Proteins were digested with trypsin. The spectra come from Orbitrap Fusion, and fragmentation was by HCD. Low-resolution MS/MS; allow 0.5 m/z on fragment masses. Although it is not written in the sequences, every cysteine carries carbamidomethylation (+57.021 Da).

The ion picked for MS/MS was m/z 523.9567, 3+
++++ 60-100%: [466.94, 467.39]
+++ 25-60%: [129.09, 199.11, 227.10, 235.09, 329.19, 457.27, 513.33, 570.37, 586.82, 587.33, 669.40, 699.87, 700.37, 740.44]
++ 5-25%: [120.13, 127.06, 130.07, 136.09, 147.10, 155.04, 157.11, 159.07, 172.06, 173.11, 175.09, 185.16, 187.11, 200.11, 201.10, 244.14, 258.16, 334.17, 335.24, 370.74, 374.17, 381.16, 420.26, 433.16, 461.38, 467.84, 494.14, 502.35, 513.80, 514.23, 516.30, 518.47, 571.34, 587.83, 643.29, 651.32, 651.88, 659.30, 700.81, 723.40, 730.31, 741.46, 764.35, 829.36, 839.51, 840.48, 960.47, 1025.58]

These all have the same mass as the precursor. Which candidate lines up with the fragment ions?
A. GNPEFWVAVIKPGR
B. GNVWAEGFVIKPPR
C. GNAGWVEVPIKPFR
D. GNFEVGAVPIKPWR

Chosen: A (GNPEFWVAVIKPGR). Ion matches (b and y): 16 for A, 7 for B, 3 for C and 4 for D.

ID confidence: very high
Peak labels: y12³⁺ at 466.94; y7 at 740.44; y10²⁺ at 586.82; y3 at 329.19; y12²⁺ at 700.37; y5 at 570.37; y4 at 457.27; y9²⁺ at 513.33; y6 at 669.40; y8 at 839.51; y7 iso1 at 741.46; y11²⁺ or y6-H2O at 651.32; y1 at 175.09; b2 at 172.06; b2-NH3 at 155.04; Imm-W at 159.07; Imm-F at 120.13; y8²⁺ at 420.26; b4-NH3 at 381.16; y8 iso1 at 840.48; y5 iso1 at 571.34; y1-H2O at 157.11; y9 at 1025.58; y7²⁺ at 370.74; y7-NH3 at 723.40